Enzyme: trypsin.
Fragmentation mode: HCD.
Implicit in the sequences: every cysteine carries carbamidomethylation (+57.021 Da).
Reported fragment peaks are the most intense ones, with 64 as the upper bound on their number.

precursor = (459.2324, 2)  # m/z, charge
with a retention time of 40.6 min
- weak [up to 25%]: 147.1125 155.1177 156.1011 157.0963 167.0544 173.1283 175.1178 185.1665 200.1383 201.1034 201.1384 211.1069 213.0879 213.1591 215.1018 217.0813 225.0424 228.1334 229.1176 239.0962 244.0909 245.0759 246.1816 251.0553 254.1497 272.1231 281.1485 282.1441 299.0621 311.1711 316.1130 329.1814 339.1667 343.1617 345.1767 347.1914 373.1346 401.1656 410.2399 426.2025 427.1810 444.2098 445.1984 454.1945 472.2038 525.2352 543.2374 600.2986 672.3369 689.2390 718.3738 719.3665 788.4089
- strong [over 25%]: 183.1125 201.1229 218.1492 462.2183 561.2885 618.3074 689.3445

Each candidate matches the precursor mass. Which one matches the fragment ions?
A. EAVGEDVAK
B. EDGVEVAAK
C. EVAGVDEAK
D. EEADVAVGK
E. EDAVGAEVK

Answer: C (EVAGVDEAK). Ion matches (b and y): 6 for A, 5 for B, 11 for C, 2 for D and 7 for E.

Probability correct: 0.99
Peak annotations: 147.11: y(1), 157.10: GV internal, 200.14: y(2)-H2O, 201.12: a(2), 211.11: b(2)-H2O, 215.10: VD internal, 217.08: DE-CO internal, 218.15: y(2), 228.13: VAG internal, 229.12: b(2), 245.08: DE internal, 272.12: GVD internal, 281.15: y(5)++, 282.14: b(3)-H2O, 316.11: DEA internal, 329.18: y(3)-H2O, 339.17: b(4)-H2O, 343.16: AGVD internal, 345.18: y(7)++, 347.19: y(3), 401.17: GVDE internal, 444.21: y(4)-H2O, 462.22: y(4), 561.29: y(5), 600.30: y(6)-H2O, 618.31: y(6), 689.34: y(7), 788.41: y(8)